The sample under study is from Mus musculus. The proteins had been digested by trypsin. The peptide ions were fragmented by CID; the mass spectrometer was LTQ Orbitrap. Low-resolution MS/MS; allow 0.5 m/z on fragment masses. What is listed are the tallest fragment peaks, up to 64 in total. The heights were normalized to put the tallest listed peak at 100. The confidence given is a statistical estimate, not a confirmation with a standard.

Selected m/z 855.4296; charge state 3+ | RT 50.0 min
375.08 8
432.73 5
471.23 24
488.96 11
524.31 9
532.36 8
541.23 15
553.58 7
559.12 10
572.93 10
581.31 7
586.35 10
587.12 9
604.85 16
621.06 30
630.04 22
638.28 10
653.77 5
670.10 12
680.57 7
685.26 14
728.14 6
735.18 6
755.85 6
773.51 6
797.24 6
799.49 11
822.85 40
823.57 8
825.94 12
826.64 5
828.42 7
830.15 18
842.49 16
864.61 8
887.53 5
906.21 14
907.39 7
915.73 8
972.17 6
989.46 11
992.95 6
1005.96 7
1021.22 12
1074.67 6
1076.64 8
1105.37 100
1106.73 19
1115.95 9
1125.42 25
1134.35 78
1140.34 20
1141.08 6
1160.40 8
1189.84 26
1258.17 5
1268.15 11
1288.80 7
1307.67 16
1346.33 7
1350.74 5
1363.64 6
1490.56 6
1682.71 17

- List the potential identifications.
  APEPEPGLDLSLSPSPLPES[Phospho]PKAR
Confidence: 0.98

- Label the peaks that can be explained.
  432.73 [y7++]; 471.23 [y4]; 488.96 [y9-H3PO4++ or y8++]; 524.31 [b5]; 532.36 [y10-H3PO4++]; 630.04 [y11++ or y17+++]; 638.28 [y5]; 653.77 [b13++]; 773.51 [y14++]; 799.49 [y22+++]; 822.85 [parent-H3PO4+++]; 830.15 [y15++]; 887.53 [y16++]; 906.21 [b9]; 907.39 [b9 isotope]; 1021.22 [y19++]; 1076.64 [y20-H2O++]; 1134.35 [y21++]; 1160.40 [y11-H3PO4 or b22++]; 1490.56 [b15]; 1682.71 [b17-H2O]

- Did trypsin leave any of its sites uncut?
  Yes, 1; the enzyme did not cut after K22.